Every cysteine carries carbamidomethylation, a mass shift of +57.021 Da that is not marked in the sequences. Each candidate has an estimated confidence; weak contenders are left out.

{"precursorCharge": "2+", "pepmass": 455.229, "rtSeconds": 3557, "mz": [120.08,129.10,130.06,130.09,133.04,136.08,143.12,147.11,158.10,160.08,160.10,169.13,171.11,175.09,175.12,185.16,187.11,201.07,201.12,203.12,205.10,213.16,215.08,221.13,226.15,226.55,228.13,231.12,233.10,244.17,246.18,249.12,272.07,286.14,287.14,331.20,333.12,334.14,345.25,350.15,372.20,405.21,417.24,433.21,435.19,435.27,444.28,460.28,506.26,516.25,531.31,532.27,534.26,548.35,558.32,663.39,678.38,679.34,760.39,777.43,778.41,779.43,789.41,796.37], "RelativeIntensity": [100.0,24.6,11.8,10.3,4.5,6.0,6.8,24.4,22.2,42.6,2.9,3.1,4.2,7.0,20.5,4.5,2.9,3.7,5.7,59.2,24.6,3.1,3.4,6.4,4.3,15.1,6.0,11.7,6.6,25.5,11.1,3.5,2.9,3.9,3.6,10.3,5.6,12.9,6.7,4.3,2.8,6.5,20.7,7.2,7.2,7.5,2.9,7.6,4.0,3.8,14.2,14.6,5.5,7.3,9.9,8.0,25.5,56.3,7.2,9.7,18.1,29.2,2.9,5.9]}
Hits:
#1 MVFDIER	99%
Chemical formula: C40H64N10O12S
Theoretical neutral mass: 908.4426 Da
Intensity explained: 38%
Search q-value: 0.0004
Residues whose order the peaks leave open: I5-E6
Annotation: immonium F at 120.08, y(1) at 175.12, a(2) at 203.12, b(2) at 231.12, y(2)-NH3 at 287.14, y(3) at 417.24, y(4) at 532.27, y(5) at 679.34, y(6)-H2O at 760.39, y(6) at 778.41
Likely co-fragmented peptide: MTFADVVK (2+), giving y(1) at 147.11, b(2) at 233.10, y(2) at 246.18, y(3) at 345.25, y(4) at 460.28, y(5) at 531.31, y(6) at 678.38, y(7) at 779.43

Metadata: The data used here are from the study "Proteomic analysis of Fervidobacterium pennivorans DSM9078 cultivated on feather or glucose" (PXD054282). In terms of species, the sample is from Fervidobacterium pennivorans DSM 9078. The sample: strain: DSM 9078; genome: CP003260. For digestion, trypsin was used. Spectrometer: Orbitrap Exploris 480.